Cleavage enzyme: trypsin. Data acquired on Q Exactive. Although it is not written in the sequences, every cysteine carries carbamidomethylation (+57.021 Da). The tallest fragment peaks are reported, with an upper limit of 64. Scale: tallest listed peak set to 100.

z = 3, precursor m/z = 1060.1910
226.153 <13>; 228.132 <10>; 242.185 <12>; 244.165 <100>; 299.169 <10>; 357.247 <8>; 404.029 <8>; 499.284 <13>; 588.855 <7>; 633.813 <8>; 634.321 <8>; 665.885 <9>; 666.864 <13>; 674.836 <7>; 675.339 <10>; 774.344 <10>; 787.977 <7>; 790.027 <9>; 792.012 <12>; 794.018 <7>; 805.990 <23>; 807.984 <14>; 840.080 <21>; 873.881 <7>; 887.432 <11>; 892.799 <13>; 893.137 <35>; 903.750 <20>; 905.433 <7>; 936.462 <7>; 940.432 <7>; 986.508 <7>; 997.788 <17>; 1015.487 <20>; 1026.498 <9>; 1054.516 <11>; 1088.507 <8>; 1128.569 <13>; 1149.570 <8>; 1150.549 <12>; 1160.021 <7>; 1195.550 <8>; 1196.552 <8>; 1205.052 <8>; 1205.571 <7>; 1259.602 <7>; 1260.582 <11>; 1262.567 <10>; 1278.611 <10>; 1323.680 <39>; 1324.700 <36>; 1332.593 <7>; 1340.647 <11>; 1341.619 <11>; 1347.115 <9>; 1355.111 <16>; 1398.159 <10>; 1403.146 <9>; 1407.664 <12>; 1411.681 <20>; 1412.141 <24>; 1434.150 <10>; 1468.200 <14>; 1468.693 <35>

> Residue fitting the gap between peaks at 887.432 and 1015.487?
Gap 128.055: glutamine (Q), residue mass 128.059.

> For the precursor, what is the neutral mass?
Using (m/z − 1.00728) × 3, the mass is 3177.551 Da.

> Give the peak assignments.
- y2-18, 226.153
- b2, 242.185
- y2, 244.165
- int NAL, 299.169
- y3, 357.247
- b5, 499.284
- b7, 774.344
- b8, 887.432
- y9, 986.508
- b9, 1015.487
- precursor-17(3+), 1054.516
- b19-17(2+), 1088.507
- b10, 1128.569
- y10, 1149.570
- b21-17(2+), 1196.552
- b21(2+), 1205.052
- b22(2+), 1262.567
- y11, 1278.611
- y23(2+), 1340.647
- b24(2+), 1355.111
- y24(2+), 1398.159
- b25-17(2+), 1403.146
- y12, 1407.664
- b25(2+), 1411.681
- b26(2+), 1468.200
- b26(2+)+i, 1468.693

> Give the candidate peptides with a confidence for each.
1. LKAADCDLQITNAQTKEEYTDDNALIPK - 0.99

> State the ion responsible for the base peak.
The peak at m/z 244.165 comes from y2, that is, the last 2 residues (PK), charge 1+.

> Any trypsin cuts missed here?
Missed cleavage count: 2; located after K2 and K16.

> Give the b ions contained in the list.
b2, b5, b7, b8, b9, b10, b21, b22, b24, b25 and b26.

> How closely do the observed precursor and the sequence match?
The calculated value is m/z 1060.1906, and the resulting error is +0.4 ppm.